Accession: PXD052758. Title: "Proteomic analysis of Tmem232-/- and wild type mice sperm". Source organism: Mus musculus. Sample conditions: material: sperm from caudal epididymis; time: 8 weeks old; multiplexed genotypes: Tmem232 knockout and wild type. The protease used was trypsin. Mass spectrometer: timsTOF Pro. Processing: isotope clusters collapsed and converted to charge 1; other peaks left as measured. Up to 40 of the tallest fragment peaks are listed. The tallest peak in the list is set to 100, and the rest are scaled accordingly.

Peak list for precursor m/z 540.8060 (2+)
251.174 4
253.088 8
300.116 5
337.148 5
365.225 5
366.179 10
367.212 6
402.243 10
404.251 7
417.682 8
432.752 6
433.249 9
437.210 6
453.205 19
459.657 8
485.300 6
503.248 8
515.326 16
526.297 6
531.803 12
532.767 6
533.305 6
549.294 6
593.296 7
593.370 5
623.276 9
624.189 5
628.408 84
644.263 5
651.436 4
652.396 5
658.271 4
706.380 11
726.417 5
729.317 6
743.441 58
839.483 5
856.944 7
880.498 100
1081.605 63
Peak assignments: 880.50 y8+ | 628.41 y6+ | 743.44 y7+ | 453.21 b4+ | 515.33 y5+ | 531.80 prec-H2O++ | 402.24 y4+
Match: TVHDLIGGLR (very high, 99%)
Calculated monoisotopic mass: 1079.6087 Da
Explained intensity: 53%
From protein: Profilin-3 (Pfn3, Q9DAD6)
Stretches of unproven order: T1-V2, G7-R10